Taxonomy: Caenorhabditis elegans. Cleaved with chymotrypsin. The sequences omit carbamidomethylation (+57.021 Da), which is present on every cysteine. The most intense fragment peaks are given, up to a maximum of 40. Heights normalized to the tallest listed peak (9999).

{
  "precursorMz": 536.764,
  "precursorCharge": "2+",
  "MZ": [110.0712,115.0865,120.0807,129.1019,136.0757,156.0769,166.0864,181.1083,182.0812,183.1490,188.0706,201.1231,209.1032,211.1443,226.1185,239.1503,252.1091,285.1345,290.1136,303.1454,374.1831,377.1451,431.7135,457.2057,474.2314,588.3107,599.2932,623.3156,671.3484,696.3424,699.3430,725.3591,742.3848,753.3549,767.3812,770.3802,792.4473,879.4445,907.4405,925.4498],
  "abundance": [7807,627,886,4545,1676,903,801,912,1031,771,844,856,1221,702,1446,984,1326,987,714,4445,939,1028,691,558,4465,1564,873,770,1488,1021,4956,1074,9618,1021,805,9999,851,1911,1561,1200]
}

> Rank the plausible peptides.
RTSEPQAHF
Chance of being right: 0.95

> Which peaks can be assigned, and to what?
Imm-H at 110.07, Imm-F at 120.08, y1 at 166.09, int. AH-28 at 181.11, int. AH at 209.10, int. PQ at 226.12, y2-18 at 285.13, y2 at 303.15, y3 at 374.18, b4-17 at 457.21, b4 at 474.23, y5 at 599.29, a6 at 671.35, b6 at 699.34, a7 at 742.38, b7-17 at 753.35, b7 at 770.38, a8 at 879.44, b8 at 907.44

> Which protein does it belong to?
26S proteasome non-ATPase regulatory subunit 3 (rpn-3, Q04908), residues 440 to 448.

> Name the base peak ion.
The signal at m/z 770.3802 corresponds to b7, namely the first 7 residues (RTSEPQA), charge 1+.

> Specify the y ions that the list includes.
y1, y2, y3 and y5.

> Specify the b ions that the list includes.
b4, b6, b7 and b8.